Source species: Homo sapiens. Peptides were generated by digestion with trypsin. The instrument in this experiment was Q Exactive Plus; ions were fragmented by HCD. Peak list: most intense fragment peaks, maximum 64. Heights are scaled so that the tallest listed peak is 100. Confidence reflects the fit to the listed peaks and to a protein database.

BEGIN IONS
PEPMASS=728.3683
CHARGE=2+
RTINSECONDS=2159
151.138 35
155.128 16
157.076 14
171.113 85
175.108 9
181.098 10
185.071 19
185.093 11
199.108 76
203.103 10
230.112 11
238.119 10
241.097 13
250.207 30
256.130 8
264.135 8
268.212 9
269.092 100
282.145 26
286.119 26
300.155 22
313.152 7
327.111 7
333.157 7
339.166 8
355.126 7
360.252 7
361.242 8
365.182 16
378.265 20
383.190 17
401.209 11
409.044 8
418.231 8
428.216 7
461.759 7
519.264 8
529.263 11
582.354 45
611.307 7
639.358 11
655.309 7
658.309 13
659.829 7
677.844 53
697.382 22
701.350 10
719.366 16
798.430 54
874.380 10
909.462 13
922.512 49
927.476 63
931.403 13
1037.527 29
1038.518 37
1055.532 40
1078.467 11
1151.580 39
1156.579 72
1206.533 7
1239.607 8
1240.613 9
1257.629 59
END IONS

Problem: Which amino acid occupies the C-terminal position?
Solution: K = lysine.

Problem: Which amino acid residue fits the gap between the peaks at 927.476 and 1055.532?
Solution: For a gap of 128.056, the match is glutamine (Q), with residue mass 128.059.

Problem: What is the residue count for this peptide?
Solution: Its length is 13 residues.

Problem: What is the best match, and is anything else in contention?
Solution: {"TPTTQETDGFQVK[Label:2H(4)]": "99%"}

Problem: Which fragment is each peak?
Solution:
151.138: y1
171.113: a2
175.108: internal-TT-CO
181.098: b2-H2O
185.093: internal-TT-H2O
199.108: b2
203.103: internal-TT
230.112: internal-TQ
250.207: y2
282.145: b3-H2O
300.155: b3
333.157: internal-GFQ
360.252: y3-H2O
361.242: y3-NH3
378.265: y3
383.190: b4-H2O
401.209: b4
428.216: internal-PTTQ
519.264: y9-H2O^2
529.263: b5
582.354: y5
658.309: b6
677.844: y12^2
697.382: y6
719.366: parent-H2O^2
798.430: y7
874.380: b8
909.462: y8-H2O
927.476: y8
931.403: b9
1037.527: y9-H2O
1055.532: y9
1078.467: b10
1156.579: y10
1206.533: b11
1239.607: y11-H2O
1240.613: y11-NH3
1257.629: y11